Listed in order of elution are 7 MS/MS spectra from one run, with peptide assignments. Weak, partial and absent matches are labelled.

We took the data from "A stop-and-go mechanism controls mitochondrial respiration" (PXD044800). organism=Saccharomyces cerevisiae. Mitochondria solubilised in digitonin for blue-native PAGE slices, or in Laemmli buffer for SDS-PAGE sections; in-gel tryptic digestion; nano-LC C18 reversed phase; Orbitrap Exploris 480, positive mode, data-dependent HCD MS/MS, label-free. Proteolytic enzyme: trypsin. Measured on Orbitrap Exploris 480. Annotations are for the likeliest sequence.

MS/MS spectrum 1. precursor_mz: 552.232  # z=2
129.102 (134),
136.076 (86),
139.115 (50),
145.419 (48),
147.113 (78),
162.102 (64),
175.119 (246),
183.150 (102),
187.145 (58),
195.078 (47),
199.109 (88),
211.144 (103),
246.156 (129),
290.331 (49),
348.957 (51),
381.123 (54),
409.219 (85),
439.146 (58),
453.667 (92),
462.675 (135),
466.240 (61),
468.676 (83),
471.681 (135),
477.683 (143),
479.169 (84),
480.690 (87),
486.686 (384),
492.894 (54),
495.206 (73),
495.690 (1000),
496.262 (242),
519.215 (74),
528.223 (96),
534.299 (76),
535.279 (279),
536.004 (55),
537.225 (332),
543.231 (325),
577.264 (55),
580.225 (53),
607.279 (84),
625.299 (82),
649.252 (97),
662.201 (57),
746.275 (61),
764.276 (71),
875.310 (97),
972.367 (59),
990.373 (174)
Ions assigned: 175.12 (y1+); 246.16 (y2+); 409.22 (y3+); 625.30 (y5+); 764.28 (y6+); 990.37 (y8+); 495.69 (y8++); 211.14 (b2+); 479.17 (b4+); 607.28 (y5-H2O+); 746.28 (y6-H2O+); 875.31 (y7-H2O+); 972.37 (y8-H2O+); 486.69 (y8-H2O++); 183.15 (a2+); 543.23 (precursor-H2O++); 136.08 (Imm-Y)
Best match: LPEDESYAR, carrying an aluminium ion in place of three protons (+23.958 Da) at an undetermined site - 90%

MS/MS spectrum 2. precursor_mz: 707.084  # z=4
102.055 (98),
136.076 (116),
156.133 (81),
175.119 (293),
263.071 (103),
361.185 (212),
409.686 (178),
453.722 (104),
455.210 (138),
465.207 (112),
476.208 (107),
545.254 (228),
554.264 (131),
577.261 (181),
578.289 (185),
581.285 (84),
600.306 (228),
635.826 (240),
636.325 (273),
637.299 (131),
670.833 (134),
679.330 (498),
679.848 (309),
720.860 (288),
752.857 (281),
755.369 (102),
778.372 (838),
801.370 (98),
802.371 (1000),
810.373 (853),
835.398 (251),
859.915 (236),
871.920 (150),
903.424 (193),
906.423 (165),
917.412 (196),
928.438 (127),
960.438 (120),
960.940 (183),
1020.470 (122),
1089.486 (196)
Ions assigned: 175.12 (y1+); 361.19 (y3+); 476.21 (y4+); 577.26 (y5+); 802.37 (y7+); 917.41 (y8+); 752.86 (y13++); 810.37 (y14++); 859.92 (y15++); 903.42 (y16++); 960.44 (y17++); 465.21 (b4+); 578.29 (b5+); 835.40 (b7+); 906.42 (b8+); 453.72 (b8++); 1020.47 (b9+); 554.26 (b10++); 801.37 (y14-H2O++); 409.69 (b7-NH3++); 1089.49 (b10-H2O+); 545.25 (b10-H2O++); 102.06 (Imm-E); 960.94 (y17++ isotope)
Best match: TPHEIQEANSVDMSALK(cam)DPQTDADR - 35% / anything else - 65%

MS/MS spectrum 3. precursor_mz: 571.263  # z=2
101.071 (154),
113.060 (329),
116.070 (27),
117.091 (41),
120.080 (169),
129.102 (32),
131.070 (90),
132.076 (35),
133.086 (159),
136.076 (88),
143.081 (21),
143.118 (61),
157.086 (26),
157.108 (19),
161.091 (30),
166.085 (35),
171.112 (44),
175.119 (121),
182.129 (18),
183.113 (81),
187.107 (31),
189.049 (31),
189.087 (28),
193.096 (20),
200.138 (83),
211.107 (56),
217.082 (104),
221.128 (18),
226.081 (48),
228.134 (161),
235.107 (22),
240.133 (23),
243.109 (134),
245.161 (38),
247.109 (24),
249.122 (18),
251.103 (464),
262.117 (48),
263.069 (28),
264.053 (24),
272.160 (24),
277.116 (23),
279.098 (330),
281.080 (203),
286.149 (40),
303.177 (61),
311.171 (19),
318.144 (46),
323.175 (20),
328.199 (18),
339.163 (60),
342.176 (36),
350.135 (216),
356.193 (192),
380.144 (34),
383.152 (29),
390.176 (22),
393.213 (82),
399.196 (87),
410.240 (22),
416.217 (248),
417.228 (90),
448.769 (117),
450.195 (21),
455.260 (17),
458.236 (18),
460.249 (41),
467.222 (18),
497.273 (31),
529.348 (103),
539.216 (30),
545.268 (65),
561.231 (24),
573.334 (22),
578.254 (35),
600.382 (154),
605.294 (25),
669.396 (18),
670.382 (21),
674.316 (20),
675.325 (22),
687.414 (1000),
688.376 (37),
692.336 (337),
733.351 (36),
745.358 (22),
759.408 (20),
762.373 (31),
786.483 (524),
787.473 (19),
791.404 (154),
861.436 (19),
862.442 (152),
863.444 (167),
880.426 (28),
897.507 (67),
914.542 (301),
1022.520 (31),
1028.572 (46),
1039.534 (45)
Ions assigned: 281.08 (y2+); 380.14 (y3+); 692.34 (y6+); 189.09 (b2+); 450.20 (b4+); 578.25 (b5+); 762.37 (b7+); 861.44 (b8+); 217.08 (y2-CH4SO+); 263.07 (y2-H2O+); 318.14 (b3-H2O+); 561.23 (b5-NH3+); 674.32 (b6-NH3+); 745.36 (b7-NH3+); 161.09 (a2+); 101.07 (Imm-Q); 120.08 (Imm-F)
Best match: STFNQIAVM(ox)D - 50% / anything else - 50%

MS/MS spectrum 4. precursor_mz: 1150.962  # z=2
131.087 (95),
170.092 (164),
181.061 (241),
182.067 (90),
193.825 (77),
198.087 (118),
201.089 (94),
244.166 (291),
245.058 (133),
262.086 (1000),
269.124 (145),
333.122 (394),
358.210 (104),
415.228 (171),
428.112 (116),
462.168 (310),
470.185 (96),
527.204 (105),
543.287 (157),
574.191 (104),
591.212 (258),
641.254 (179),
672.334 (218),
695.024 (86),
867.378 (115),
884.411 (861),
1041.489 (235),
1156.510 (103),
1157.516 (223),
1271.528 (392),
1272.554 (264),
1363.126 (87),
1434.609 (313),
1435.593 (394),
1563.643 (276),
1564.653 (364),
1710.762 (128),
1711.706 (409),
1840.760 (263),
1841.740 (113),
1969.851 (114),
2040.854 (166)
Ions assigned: no assignments
Best match: no peptide assigned

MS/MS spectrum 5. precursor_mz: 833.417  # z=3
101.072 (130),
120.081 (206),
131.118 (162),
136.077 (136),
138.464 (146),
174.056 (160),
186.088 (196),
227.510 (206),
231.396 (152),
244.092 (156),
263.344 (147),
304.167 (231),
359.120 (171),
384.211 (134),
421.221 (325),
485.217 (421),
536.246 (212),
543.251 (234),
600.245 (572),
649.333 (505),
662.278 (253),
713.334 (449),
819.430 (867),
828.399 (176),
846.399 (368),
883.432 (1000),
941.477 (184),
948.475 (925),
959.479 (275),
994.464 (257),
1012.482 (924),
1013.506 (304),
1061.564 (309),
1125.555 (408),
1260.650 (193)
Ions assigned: 485.22 (y3+); 600.25 (y4+); 713.33 (y5+); 883.43 (y7+); 1012.48 (y8+); 1125.56 (y9+); 304.17 (b2+); 662.28 (b5+); 846.40 (b7+); 959.48 (b8+); 421.22 (y3-CH4SO+); 536.25 (y4-CH4SO+); 649.33 (y5-CH4SO+); 819.43 (y7-CH4SO+); 948.48 (y8-CH4SO+); 994.46 (y8-H2O+); 1061.56 (y9-CH4SO+); 828.40 (b7-H2O+); 941.48 (b8-H2O+); 1013.51 (b9-NH3+); 186.09 (internal-GQ); 244.09 (internal-DQ); 359.12 (internal-DQD); 101.07 (Imm-Q); 136.08 (Imm-Y)
Best match: LW(kyn)DQDIAIAGTGQIEGLLDYM(ox)R - 40% / anything else - 60%

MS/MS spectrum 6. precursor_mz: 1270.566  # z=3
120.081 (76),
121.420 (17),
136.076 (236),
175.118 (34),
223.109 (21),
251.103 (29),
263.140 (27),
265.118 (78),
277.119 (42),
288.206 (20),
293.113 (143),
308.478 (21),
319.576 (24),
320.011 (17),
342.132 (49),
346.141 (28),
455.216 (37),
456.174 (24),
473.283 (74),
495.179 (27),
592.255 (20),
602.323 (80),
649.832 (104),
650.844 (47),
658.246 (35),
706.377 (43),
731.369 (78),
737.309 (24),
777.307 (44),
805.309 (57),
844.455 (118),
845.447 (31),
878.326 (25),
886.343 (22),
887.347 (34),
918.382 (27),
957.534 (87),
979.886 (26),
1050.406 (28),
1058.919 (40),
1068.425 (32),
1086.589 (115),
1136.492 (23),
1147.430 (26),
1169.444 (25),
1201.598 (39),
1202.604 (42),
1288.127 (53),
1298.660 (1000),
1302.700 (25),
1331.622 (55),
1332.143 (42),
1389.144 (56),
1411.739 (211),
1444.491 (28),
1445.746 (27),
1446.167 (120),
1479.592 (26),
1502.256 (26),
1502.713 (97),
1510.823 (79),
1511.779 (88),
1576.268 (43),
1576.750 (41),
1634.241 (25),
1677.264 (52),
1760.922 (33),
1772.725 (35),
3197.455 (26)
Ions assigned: 175.12 (y1+); 288.21 (y2+); 473.28 (y4+); 602.32 (y5+); 731.37 (y6+); 844.46 (y7+); 957.53 (y8+); 1086.59 (y9+); 1201.60 (y10+); 1298.66 (y11+); 649.83 (y11++); 1411.74 (y12+); 706.38 (y12++); 1510.82 (y13+); 1760.92 (y15+); 1332.14 (y23++); 1576.75 (y27++); 1634.24 (y28++); 293.11 (b2+); 456.17 (b3+); 658.25 (b5+); 805.31 (b6+); 918.38 (b7+); 1444.49 (b12+); 265.12 (a2+); 777.31 (a6+); 223.11 (internal-YS-CO); 251.10 (internal-YS); 263.14 (internal-YV); 277.12 (internal-EF); 342.13 (internal-PDE); 455.22 (internal-IPDE); 120.08 (Imm-F); 136.08 (Imm-Y); 1202.60 (y10+ isotope)
Best match: YEYSDFINDSGETVEFESYVIPDELLEEGQLR with an aluminium ion in place of three protons (+23.958 Da); the site is not settled - 90%

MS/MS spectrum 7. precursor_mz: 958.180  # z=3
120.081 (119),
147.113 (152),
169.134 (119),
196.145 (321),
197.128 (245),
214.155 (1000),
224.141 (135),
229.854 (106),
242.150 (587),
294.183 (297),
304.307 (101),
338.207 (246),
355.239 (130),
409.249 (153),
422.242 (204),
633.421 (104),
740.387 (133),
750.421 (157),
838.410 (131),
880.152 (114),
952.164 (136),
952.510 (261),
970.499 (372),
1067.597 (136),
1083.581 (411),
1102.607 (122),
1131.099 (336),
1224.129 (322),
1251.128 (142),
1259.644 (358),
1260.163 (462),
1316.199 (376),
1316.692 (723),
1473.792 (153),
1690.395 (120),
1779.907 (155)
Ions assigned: no assignments
Best match: not identified